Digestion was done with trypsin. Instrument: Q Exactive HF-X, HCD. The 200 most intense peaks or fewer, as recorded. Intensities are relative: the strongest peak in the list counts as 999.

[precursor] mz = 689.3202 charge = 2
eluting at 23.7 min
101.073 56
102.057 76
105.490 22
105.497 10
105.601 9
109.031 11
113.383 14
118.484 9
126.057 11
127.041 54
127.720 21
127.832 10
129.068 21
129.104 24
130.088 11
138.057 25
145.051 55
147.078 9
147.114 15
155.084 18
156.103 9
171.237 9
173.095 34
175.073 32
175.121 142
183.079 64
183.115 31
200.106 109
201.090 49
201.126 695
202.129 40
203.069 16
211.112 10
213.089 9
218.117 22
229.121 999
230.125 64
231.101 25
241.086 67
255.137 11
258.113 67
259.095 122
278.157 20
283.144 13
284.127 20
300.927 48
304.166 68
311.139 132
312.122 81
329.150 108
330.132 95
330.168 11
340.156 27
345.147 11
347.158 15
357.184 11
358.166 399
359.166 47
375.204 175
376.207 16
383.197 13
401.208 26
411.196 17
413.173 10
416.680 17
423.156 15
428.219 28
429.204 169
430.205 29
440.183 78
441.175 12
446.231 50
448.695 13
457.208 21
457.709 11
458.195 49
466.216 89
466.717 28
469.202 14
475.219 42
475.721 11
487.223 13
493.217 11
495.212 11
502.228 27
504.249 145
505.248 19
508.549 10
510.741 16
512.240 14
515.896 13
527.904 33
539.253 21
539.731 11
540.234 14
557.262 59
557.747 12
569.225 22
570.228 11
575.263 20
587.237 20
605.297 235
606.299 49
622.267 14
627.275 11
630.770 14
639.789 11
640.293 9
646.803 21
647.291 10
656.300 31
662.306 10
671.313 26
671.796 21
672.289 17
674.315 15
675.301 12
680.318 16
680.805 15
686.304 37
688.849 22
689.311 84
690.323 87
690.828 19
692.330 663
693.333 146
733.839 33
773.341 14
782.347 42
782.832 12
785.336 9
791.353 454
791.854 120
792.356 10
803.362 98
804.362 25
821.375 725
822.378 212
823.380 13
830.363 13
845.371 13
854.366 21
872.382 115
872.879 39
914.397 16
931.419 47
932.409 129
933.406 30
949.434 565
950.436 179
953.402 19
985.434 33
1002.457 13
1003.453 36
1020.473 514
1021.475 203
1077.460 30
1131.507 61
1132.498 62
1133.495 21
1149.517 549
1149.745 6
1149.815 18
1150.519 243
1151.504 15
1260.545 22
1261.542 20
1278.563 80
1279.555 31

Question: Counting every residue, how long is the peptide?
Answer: It contains 12 residues.

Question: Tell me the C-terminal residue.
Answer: R (arginine).

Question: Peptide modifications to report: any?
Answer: Modifications to report: none.

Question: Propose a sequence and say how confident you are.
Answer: VEEAQESTEAER
Probability correct: 99%

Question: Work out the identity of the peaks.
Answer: 229.121 [b2], 821.375 [y7], 201.126 [a2], 692.330 [y6], 949.434 [y8], 1149.517 [y10], 1020.473 [y9], 358.166 [b3], 1150.519 [y10 isotope], 605.297 [y5], 822.378 [y7 isotope], 1021.475 [y9 isotope], 950.436 [y8 isotope], 375.204 [y3], 429.204 [b4], 693.333 [y6 isotope], 504.249 [y4], 175.121 [y1], 311.139 [internal EAQ-H2O], 932.409 [y8-NH3], 259.095 [internal EE], 200.106 [internal AQ], 329.150 [internal EAQ], 803.362 [y7-H2O], 330.132 [internal EEA], 466.216 [y8-H2O^2+], 312.122 [internal EEA-H2O], 1278.563 [y11], 102.057 [immonium E], 304.166 [y2], 241.086 [internal EE-H2O], 258.113 [internal QE], 183.079 [internal EA-H2O], 230.125 [b2 isotope], 1132.498 [y10-NH3], 1131.507 [y10-H2O], 557.262 [b5], 101.073 [immonium Q], 458.195 [internal EEAQ], 606.299 [y5 isotope], 201.090 [internal EA], 359.166 [b3 isotope], 931.419 [y8-H2O], 475.219 [y8^2+], 202.129 [a2 isotope], 686.304 [b6], 1003.453 [y9-NH3], 173.095 [internal EA-CO], 1279.555 [y11 isotope], 933.406 [y8-NH3 isotope], 430.205 [b4 isotope], 466.717 [y8-H2O^2+ isotope], 340.156 [b3-H2O], 502.228 [y9-NH3^2+], 401.208 [a4], 804.362 [y7-H2O isotope], 231.101 [internal TE], 1260.545 [y11-H2O], 1133.495 [y10-NH3 isotope], 539.253 [b5-H2O], 1261.542 [y11-H2O isotope], 575.263 [y10^2+], 505.248 [y4 isotope], 680.318 [precursor-H2O^2+], 376.207 [y3 isotope], 510.741 [y9^2+], 680.805 [precursor-NH3^2+], 674.315 [y6-H2O], 773.341 [b7], 540.234 [b5-NH3], 823.380 [y7 2nd isotope], 1002.457 [y9-H2O], 487.223 [y4-NH3], 675.301 [y6-NH3], 639.789 [y11^2+], 345.147 [internal QES], 475.721 [y8^2+ isotope], 330.168 [a3], 211.112 [b2-H2O], 213.089 [internal TE-H2O], 640.293 [y11^2+ isotope]

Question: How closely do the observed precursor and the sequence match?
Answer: The calculated m/z comes out at 689.3101, for an error of +14.7 ppm.